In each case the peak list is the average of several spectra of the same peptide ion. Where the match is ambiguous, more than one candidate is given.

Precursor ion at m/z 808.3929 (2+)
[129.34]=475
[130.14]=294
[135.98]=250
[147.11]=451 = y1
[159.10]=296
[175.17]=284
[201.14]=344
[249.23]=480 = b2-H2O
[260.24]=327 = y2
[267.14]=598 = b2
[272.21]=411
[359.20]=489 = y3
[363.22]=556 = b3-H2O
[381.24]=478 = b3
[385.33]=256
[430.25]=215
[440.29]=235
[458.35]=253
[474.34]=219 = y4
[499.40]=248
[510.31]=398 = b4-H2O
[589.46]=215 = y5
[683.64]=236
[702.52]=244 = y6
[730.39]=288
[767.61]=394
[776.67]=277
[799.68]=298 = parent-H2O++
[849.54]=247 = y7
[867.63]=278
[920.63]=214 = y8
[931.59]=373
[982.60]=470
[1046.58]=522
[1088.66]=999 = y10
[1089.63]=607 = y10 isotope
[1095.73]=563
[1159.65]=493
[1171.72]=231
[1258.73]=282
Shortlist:
- EHNM[Oxidation]PAAFLDDVIK 99%
Modified residues: oxidation on M4
Molecular formula: C71H110N18O23S
Calculated monoisotopic mass: 1614.7712 Da
Intensity explained: 46%
Backbone bonds with an ion: 11 of 13
Residues the ladder does not order: E1-H2, P5-A6

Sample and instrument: The sample material stems from Zea mays. The technique used to fragment the peptides was HCD. Low-resolution MS/MS; allow 0.5 m/z on fragment masses.